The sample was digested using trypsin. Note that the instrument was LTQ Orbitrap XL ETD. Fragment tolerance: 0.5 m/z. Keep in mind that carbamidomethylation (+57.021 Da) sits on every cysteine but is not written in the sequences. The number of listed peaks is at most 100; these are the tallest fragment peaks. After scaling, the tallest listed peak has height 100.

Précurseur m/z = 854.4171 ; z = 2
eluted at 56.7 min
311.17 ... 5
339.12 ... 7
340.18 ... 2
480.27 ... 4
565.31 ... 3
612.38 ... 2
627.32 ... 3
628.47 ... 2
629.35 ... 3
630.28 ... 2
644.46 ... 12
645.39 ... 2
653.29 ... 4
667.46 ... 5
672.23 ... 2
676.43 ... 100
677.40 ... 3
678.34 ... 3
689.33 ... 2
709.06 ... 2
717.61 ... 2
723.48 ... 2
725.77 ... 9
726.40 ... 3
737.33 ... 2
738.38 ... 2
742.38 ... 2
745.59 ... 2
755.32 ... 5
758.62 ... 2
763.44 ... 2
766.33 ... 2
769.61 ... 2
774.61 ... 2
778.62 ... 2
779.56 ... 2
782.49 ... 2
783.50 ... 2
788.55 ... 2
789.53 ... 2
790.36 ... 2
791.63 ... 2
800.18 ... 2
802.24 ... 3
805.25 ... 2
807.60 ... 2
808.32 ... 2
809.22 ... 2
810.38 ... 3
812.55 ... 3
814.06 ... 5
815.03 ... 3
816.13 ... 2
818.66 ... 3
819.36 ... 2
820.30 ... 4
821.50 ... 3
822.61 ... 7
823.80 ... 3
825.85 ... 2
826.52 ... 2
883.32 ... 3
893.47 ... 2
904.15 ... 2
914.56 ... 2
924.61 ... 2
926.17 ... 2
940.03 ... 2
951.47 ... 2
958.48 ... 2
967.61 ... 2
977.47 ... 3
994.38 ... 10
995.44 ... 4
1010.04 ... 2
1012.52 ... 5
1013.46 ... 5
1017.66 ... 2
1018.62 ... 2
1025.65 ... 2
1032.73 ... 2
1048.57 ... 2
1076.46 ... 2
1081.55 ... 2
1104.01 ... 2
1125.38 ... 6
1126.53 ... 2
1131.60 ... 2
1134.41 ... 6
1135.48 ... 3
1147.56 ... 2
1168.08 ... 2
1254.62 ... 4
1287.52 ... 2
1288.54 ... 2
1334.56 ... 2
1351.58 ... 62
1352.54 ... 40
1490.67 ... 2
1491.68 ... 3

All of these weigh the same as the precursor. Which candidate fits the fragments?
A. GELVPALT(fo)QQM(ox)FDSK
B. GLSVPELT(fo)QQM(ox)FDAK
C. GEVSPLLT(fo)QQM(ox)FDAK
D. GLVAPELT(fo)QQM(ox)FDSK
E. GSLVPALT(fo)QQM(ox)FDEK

Answer: B (GLSVPELT(fo)QQM(ox)FDAK). Matched ions (b and y): 2 for A, 14 for B, 9 for C, 3 for D and 7 for E.

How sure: good
Interpreted peaks: b4-H2O at 339.12, y4 at 480.27, b6-H2O at 565.31, y5 at 627.32, y5 isotope at 628.47, y11++ at 676.43, y12++ at 725.77, y6 at 755.32, y7 at 883.32, y8-H2O at 994.38, y8 at 1012.52, b10 at 1081.55, y10 at 1254.62, y11 at 1351.58, y11 isotope at 1352.54, b13 at 1490.67